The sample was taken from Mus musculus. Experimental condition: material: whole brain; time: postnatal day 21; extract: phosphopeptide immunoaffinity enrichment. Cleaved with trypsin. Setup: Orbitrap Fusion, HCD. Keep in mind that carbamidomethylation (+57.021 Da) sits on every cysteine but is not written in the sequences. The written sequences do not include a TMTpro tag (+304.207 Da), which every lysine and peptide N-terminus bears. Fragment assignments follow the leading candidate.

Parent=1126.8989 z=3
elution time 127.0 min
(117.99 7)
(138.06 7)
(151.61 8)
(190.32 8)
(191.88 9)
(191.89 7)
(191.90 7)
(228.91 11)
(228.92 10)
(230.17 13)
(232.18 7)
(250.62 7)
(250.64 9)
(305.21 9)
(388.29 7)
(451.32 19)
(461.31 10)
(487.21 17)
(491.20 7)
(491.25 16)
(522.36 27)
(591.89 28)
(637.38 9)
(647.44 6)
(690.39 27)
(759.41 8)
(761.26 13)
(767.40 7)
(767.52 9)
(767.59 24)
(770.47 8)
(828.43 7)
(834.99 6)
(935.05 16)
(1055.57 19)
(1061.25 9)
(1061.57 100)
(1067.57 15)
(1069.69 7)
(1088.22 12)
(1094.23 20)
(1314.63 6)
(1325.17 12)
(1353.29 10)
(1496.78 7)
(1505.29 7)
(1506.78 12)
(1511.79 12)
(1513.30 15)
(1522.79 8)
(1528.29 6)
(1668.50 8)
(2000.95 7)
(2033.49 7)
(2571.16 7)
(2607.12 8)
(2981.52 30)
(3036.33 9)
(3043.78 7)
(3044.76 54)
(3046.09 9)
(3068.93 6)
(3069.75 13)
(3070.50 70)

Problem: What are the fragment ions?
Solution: 451.32 (y1); 522.36 (y2); 637.38 (y3); 1069.69 (y4); 591.89 (y5++); 770.47 (y8++); 834.99 (y9++); 935.05 (y11++); 461.31 (b1); 690.39 (b3); 759.41 (b4-H3PO4); 1094.23 (p-H3PO4+++); 487.21 (internal ELED); 305.21 (whole tag)

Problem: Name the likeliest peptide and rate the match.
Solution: RNDS[Phospho]S[Phospho]ELEDLSELEDLKDAK, probability 90%

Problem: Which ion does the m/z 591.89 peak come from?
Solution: For m/z 591.89, the assignment is y5++: the last 5 residues (LKDAK), charge 2+.

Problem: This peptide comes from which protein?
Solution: SWI/SNF-related matrix-associated actin-dependent regulator of chromatin subfamily A containing DEAD/H box 1 (Smarcad1, Q04692), residues 141 to 160.

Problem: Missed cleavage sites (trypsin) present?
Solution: Missed cleavages: 2; C-terminal to R1 and K17.

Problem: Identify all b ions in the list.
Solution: b1 and b3.